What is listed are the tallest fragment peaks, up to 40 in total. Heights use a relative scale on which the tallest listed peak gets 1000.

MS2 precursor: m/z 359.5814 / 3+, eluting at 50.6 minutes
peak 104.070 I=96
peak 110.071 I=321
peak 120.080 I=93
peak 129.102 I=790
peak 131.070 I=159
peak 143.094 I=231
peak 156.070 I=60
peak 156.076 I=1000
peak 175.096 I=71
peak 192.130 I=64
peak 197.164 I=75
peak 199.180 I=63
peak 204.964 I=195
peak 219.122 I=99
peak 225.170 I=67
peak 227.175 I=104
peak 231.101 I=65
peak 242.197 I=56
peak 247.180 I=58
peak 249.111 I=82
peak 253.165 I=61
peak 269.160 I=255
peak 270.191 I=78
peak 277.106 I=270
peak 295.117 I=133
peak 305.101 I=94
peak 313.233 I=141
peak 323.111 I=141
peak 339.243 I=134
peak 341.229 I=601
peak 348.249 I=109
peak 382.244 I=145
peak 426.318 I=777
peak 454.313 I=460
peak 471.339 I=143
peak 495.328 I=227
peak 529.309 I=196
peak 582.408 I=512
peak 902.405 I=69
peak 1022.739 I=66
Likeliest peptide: RIAIKILIH, secure, 99%
Calculated mass: 1075.7230 Da | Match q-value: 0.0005 | Protein match: Sodium channel protein type 8 subunit alpha (SCN8A, Q9UQD0) | Location: 123-131 | Organism: Homo sapiens | Residues whose order the peaks leave open: R1-I2
Peak labels:
| m/z | ion |
|---|---|
| 110.071 | Imm-H |
| 156.076 | y(1) |
| 199.180 | internal IL-CO |
| 227.175 | internal IL |
| 242.197 | a(2) |
| 253.165 | b(2)-NH3 |
| 269.160 | y(2) |
| 270.191 | b(2) |
| 313.233 | a(3) |
| 339.243 | b(6)-H2O++ |
| 341.229 | b(3) |
| 348.249 | b(6)++ |
| 382.244 | y(3) |
| 426.318 | a(4) |
| 454.313 | b(4) |
| 495.328 | y(4) |
| 582.408 | b(5) |

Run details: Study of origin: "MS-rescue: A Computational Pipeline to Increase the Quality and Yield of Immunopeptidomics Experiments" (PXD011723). The sample was prepared from Homo sapiens. Protease treatment was omitted before the peptides were measured. Instrument of acquisition: Orbitrap Fusion Lumos.